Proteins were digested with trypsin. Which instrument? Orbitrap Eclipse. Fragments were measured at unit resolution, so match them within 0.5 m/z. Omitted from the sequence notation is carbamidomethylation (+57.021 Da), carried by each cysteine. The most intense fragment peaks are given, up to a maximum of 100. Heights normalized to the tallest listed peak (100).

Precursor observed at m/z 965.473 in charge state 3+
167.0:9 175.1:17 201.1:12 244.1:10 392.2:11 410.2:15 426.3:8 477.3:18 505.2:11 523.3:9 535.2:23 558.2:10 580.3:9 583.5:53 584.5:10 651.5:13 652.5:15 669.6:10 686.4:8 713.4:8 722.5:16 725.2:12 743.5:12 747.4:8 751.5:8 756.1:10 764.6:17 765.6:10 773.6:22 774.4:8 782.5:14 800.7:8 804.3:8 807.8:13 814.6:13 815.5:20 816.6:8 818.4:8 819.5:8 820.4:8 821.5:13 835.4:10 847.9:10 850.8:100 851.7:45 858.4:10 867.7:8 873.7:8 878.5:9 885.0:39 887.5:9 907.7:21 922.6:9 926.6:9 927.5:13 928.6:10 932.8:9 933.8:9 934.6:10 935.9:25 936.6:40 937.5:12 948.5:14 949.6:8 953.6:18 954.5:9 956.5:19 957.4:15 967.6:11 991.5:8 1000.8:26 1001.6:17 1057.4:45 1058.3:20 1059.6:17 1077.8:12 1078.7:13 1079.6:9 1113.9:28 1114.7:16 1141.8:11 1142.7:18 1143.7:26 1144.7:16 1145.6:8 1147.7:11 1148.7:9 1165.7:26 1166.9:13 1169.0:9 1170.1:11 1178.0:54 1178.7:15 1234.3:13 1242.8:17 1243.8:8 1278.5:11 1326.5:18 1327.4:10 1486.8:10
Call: ENPSIQLLEGNPGPPADPDGGPRPQADR [99%]
PTMs: none
Calculated mass: 2893.3955 Da
Cleavages seen: 13 of 27
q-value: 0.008
Precursor neutral mass: 2893.397 Da
Residues the ladder does not order: E1-N2, P3-S4, E9-G10, P12-G13, P15-D17, P18-D19, G20-D27
Peak assignments: 175.1 [y1] | 244.1 [b2] | 410.2 [b4-H2O] | 523.3 [b5-H2O] | 583.5 [y11^2] | 651.5 [b6-H2O] | 725.2 [y14^2] | 773.6 [y15^2] | 782.5 [b7] | 821.5 [y7-H2O] | 850.8 [y17^2] | 878.5 [b8-NH3 or y8-H2O] | 907.7 [y18^2] | 953.6 [y9] | 954.5 [y9 M+1] | 1000.8 [y20^2] | 1057.4 [y21^2] | 1113.9 [y22^2] | 1165.7 [y11] | 1166.9 [y11 M+1] | 1178.0 [y23^2] | 1234.3 [y24^2] | 1326.5 [y26^2]